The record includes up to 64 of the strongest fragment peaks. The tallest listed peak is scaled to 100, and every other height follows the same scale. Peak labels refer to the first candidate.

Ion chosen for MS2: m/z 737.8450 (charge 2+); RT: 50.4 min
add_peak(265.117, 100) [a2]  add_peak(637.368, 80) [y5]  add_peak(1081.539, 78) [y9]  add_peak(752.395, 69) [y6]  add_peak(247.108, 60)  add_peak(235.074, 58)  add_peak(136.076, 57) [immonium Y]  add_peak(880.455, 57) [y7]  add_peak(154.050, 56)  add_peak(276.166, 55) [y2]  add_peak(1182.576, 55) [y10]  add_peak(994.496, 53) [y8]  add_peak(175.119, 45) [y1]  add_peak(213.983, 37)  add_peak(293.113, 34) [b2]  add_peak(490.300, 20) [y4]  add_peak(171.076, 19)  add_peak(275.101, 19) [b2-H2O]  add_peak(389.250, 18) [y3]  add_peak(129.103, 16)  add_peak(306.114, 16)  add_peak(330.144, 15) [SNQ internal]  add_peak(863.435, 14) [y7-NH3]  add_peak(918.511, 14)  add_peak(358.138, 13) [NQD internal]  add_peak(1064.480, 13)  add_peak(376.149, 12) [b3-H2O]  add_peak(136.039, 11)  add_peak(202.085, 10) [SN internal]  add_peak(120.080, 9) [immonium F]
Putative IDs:
  EYTSNQDFTLTR (confident, 99%)
Modified residues: none
Elemental formula: C63H95N17O24
Calculated monoisotopic mass: 1473.6736 Da
Error: +1.3 ppm
Bond coverage: 10 of 11
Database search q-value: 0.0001
Source protein: Uncharacterized protein (DPMN_031324, A0A9D4RH80)
Location: 2456-2467
Stretches of unproven order: E1-Y2

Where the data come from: The material is from Dreissena polymorpha. Protein digestion was performed with trypsin. Instrument = Q Exactive HF.